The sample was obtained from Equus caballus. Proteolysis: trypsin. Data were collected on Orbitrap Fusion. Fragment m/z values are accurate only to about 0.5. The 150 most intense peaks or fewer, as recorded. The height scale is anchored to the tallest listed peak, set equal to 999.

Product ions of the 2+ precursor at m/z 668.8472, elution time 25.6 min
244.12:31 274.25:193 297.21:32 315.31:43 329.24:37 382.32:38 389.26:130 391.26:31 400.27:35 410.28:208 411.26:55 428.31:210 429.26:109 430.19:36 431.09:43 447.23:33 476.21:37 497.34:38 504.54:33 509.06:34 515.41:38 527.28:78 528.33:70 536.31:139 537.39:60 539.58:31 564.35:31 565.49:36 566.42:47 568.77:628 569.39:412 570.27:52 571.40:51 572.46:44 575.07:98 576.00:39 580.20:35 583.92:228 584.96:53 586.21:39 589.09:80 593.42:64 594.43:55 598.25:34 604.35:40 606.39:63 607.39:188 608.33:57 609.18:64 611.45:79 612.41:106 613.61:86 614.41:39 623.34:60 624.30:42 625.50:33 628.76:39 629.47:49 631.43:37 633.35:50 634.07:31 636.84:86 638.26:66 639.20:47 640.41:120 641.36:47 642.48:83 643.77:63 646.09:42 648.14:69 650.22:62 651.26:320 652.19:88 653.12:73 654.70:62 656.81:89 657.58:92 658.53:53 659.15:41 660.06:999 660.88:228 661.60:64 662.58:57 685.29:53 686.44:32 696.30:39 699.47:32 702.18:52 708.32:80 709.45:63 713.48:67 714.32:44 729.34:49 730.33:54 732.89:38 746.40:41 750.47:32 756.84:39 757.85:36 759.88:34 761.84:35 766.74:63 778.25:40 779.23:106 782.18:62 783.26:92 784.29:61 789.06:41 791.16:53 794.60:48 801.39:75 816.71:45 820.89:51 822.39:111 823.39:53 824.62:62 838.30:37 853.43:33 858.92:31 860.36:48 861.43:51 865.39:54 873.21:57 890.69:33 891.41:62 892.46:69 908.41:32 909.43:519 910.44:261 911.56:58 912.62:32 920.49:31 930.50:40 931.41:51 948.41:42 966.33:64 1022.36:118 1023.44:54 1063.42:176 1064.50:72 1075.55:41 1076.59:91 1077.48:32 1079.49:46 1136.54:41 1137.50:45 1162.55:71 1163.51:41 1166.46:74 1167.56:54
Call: AVGSISNTAFDVR, probability 99%
Modifications: none
Molecular formula: C57H93N17O20
Error: +1.2 ppm
Explained intensity: 35%
Bond coverage: 8 of 12
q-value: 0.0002
Precursor neutral mass: 1335.680 Da
Order not shown by the fragments: A1-V2, G3-I5, N7-T8
Labelled peaks: 274.25 -> y(2) +VR, 389.26 -> y(3) +D, 536.31 -> y(4) +F, 607.39 -> y(5) +A, 822.39 -> y(7) +NT, 909.43 -> y(8) +S, 583.92 -> y(11)++ +GSI, 428.31 -> b(5), 730.33 -> b(8) +SNT, 801.39 -> b(9) +A, 948.41 -> b(10) +F, 1063.42 -> b(11) +D, 1162.55 -> b(12) +V, 892.46 -> y(8)-NH3, 297.21 -> b(4)-H2O, 410.28 -> b(5)-H2O, 497.34 -> b(6)-H2O, 612.41 -> b(7)-NH3, 930.50 -> b(10)-H2O, 400.27 -> a(5), 660.06 -> prec-H2O++, 411.26 -> b(5)-H2O M+1, 537.39 -> y(4) M+1, 608.33 -> y(5) M+1, 823.39 -> y(7) M+1, 910.44 -> y(8) M+1, 1064.50 -> b(11) M+1, 1163.51 -> b(12) M+1